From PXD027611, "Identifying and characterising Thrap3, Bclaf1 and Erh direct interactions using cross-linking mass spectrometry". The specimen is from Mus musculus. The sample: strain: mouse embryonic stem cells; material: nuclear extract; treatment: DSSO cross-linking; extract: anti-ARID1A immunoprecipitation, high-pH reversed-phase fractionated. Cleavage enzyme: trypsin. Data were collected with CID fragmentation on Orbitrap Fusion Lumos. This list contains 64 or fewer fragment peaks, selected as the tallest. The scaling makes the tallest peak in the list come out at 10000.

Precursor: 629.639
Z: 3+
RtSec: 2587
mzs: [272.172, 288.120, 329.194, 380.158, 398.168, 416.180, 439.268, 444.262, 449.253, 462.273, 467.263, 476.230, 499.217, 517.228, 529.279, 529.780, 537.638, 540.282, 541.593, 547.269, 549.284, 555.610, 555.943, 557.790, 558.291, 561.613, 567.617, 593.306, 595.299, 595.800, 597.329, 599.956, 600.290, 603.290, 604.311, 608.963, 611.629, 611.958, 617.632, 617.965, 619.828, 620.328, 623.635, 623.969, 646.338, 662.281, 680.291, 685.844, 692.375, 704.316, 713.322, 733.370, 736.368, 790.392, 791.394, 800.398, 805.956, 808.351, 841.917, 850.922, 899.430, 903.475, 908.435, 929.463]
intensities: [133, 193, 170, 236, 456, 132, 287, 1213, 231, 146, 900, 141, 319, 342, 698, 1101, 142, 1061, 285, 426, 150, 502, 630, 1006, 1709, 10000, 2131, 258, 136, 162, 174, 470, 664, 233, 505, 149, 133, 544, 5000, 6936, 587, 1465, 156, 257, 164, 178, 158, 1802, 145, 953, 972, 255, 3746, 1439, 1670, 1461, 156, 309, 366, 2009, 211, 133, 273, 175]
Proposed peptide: ADTQTYQPYNKDW[Oxidation]IK (moderate)
Annotated peaks: 288.120 -> b3, 398.168 -> b4-H2O, 416.180 -> b4, 444.262 -> y3-H2O, 462.273 -> y3, 499.217 -> b5-H2O, 517.228 -> b5, 540.282 -> y8++, 567.617 -> y13+++, 595.800 -> y9-NH3++, 604.311 -> y9++, 623.635 -> p-H2O+++, 623.969 -> p-NH3+++, 662.281 -> b6-H2O, 680.291 -> b6, 685.844 -> y10++, 704.316 -> b12-H2O++, 713.322 -> b12++, 736.368 -> y11++, 791.394 -> y12-H2O++, 800.398 -> y12++, 808.351 -> b7, 841.917 -> y13-H2O++, 850.922 -> y13++, 899.430 -> y14-H2O++, 908.435 -> y14++